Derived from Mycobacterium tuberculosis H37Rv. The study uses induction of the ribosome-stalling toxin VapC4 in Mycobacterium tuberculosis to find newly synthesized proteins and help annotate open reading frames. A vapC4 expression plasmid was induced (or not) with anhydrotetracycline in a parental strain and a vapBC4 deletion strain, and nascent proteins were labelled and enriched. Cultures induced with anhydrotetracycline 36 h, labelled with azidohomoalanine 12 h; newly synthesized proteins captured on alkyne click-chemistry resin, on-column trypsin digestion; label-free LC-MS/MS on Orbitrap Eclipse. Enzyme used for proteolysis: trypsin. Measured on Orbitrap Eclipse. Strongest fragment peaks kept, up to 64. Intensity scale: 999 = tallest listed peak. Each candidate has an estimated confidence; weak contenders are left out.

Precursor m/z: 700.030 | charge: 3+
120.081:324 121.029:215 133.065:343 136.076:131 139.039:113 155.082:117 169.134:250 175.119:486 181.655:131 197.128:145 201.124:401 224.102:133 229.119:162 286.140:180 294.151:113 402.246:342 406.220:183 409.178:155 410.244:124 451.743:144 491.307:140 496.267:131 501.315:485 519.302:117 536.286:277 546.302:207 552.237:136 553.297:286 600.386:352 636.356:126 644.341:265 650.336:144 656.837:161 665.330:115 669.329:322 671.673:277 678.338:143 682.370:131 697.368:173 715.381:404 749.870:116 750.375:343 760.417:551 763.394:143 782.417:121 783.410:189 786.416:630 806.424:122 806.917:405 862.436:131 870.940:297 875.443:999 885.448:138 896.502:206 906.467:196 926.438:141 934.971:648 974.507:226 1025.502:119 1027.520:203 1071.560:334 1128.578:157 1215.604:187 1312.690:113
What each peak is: imm F (120.081), GP internal (155.082), PV-CO internal (169.134), y(1) (175.119), PV internal (197.128), y(3) (402.246), y(4) (501.315), y(9)(2+) (536.286), y(5) (600.386), b(7) (644.341), y(12)(2+) (656.837), b(8)-H2O (697.368), b(8) (715.381), y(6) (760.417), b(9) (786.416), y(7) (875.443), y(8) (974.507), b(12) (1027.520), y(9) (1071.560), y(10) (1128.578), y(11) (1215.604)
Best candidate: APVFTAGAAPSGPVDC(cam)VVQVR - 99%
Matched intensity: 46%
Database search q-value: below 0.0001
Source protein: tRNA-specific 2-thiouridylase MnmA (mnmA, P9WJS5)
Residues: 281-301
Taxon: Mycobacterium tuberculosis
Stretches of unproven order: A1-G7, Q19-V20